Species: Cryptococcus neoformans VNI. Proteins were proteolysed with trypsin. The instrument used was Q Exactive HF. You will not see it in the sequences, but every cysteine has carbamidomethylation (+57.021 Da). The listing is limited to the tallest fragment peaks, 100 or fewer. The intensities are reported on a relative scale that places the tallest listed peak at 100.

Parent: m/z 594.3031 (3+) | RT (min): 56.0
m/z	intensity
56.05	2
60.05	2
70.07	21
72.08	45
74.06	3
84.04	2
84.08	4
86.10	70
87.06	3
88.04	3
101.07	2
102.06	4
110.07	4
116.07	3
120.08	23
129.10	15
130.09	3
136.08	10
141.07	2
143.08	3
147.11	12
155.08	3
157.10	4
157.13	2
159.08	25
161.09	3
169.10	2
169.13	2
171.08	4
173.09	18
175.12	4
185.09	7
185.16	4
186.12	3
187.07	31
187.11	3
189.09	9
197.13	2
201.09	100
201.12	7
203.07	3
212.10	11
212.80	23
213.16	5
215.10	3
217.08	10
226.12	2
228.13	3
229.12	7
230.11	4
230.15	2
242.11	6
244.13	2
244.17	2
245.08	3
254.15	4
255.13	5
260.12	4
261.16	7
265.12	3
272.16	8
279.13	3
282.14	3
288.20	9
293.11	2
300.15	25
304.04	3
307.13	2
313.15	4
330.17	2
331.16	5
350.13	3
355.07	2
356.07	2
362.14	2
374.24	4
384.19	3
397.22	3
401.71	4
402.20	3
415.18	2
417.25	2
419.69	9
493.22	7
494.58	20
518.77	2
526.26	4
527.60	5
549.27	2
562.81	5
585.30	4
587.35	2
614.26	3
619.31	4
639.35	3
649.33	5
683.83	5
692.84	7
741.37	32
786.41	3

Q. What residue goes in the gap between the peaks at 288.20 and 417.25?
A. Observed difference: 129.05. Matching residue: glutamate (E). Residue mass: 129.04.

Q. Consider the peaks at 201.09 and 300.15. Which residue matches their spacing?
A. A gap of 99.06 fits valine (V), residue mass 99.07.

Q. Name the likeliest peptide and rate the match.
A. AEVPSGASTGAHEAVELR, probability 90%

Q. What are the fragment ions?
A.
- b2, 201.09
- imm. L/I, 86.10
- imm. V, 72.08
- y15 2+, 741.37
- int AS, 159.08
- b3, 300.15
- imm. P, 70.07
- y15 3+, 494.58
- a2, 173.09
- int TGA-H2O, 212.10
- int ST, 189.09
- y2, 288.20
- a3, 272.16
- y14 2+, 692.84
- int PS, 185.09
- int EV-CO, 201.12
- int EV, 229.12
- int PSG, 242.11
- y16 3+, 527.60
- y13 2+, 649.33
- imm. E, 102.06
- y11 2+, 585.30
- y1, 175.12
- int ST-H2O, 171.08
- int PSGA, 313.15
- imm. H, 110.07
- int AST, 260.12
- int PS-CO, 157.10
- int TGA, 230.11
- int ST-CO, 161.09
- imm. T, 74.06
- b3-H2O, 282.14
- imm. E-H2O, 84.04
- int VP, 197.13
- imm. S, 60.05
- y3, 417.25
- int VP-CO, 169.13
- int AS-H2O, 141.07
- y5, 587.35